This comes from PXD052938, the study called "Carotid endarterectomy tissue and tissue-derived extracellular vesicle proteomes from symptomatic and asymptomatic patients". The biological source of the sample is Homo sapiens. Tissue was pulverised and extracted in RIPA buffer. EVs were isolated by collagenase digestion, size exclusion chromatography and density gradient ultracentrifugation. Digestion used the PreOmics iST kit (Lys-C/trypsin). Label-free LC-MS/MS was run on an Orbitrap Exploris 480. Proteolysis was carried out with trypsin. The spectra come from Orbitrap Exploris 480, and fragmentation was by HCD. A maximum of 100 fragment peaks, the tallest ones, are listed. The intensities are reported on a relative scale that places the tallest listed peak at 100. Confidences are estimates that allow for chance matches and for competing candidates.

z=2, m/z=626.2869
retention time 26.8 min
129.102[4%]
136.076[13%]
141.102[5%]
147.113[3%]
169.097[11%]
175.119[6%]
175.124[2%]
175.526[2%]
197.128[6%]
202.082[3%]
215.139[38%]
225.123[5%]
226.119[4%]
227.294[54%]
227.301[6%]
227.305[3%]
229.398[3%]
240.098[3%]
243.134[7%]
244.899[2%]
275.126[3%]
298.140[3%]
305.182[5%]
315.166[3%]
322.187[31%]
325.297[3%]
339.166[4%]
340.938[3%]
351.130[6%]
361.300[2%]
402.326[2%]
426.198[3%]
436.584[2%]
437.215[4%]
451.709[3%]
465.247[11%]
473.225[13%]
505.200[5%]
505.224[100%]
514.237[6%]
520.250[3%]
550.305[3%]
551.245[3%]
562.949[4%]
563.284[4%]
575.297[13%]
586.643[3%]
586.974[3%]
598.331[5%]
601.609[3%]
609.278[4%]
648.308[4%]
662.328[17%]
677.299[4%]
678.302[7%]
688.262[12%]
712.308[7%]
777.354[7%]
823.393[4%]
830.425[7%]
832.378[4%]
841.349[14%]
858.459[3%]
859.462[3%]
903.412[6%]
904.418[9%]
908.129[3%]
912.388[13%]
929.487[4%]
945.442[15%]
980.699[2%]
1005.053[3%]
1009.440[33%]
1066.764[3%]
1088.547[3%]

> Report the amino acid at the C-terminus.
The residue is arginine (R).

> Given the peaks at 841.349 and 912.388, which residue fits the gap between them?
Difference 71.039, in line with alanine (A) (residue mass 71.037).

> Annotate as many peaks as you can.
m/z 175.119: y1
m/z 322.187: y2
m/z 437.215: y3
m/z 712.308: y5
m/z 841.349: y6
m/z 912.388: y7
m/z 1009.440: y8
m/z 505.224: y8++
m/z 243.134: b2
m/z 520.250: y4-CH4SO
m/z 648.308: y5-CH4SO
m/z 777.354: y6-CH4SO
m/z 945.442: y8-CH4SO
m/z 473.225: y8-CH4SO++
m/z 225.123: b2-H2O
m/z 215.139: a2
m/z 141.102: int(PA-CO)
m/z 169.097: int(PA)
m/z 298.140: int(PAE)
m/z 426.198: int(PAEQ)
m/z 688.262: int(PAEQM[Oxidation]D)

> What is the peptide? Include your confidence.
EIPAEQM[Oxidation]DFR [99%]

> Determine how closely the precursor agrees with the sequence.
The deviation from the calculated m/z of 626.2873 is -0.7 ppm.

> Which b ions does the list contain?
b2.